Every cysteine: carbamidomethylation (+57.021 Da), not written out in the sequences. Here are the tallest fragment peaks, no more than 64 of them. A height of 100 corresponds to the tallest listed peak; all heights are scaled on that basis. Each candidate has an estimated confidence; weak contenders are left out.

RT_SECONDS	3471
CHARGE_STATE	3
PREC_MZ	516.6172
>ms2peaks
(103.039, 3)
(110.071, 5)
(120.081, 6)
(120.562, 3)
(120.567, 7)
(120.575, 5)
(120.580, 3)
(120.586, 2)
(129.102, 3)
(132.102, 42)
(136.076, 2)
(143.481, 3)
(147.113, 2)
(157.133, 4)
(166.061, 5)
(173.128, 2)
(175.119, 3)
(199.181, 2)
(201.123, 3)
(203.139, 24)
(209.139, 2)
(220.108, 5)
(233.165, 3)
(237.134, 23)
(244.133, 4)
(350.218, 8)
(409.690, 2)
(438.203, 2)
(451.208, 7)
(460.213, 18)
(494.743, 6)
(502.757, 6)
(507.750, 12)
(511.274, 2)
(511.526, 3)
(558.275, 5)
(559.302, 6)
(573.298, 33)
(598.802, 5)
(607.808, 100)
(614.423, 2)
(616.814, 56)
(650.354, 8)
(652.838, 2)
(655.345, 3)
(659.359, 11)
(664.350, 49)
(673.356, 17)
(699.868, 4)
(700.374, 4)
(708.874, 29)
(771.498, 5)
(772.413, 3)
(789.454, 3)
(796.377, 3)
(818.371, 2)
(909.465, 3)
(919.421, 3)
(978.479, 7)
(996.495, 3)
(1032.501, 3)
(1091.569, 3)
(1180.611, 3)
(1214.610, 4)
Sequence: VHINGCHTLLSLAL
P(correct): 99%
Modified residues: only the fixed ones
Calculated monoisotopic mass: 1546.8290 Da
Share of listed intensity explained: 74%
Bonds covered: 9 of 13
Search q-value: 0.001
Protein match: Condensin complex subunit dpy-26 (dpy-26, G5EGE9)
Protein positions: 1124-1137
Protein's organism: Caenorhabditis elegans
Measured neutral mass: 1546.830 Da
Specificity: one end was not made by the enzyme
Assignments: imm H (110.071) | y1 (132.102) | int LS-CO (173.128) | int LS (201.123) | y2 (203.139) | a2 (209.139) | b2 (237.134) | b3 (350.218) | b7^2 (409.690) | b8-H2O^2 (451.208) | b8^2 (460.213) | b9-H2O^2 (507.750) | b10^2 (573.298) | b11-H2O^2 (607.808) | b11^2 (616.814) | b12-H2O^2 (664.350) | b12^2 (673.356) | b13-H2O^2 (699.868) | b13-H2O^2 13C (700.374) | b13^2 (708.874) | b7 (818.371) | b8 (919.421) | b9 (1032.501) | y11-H2O (1180.611) | b11-H2O (1214.610)

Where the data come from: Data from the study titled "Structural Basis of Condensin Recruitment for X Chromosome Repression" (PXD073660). Source organism: Caenorhabditis elegans. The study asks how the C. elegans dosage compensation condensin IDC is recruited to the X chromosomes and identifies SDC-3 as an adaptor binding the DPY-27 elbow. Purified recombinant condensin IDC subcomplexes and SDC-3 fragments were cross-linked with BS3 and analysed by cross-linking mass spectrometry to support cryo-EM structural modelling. Sample conditions: treatment: BS3 cross-linking; dose: 0.5 mM BS3; extract: in-gel trypsin digest of cross-linked bands. enzyme=trypsin. MS used: Orbitrap Ascend.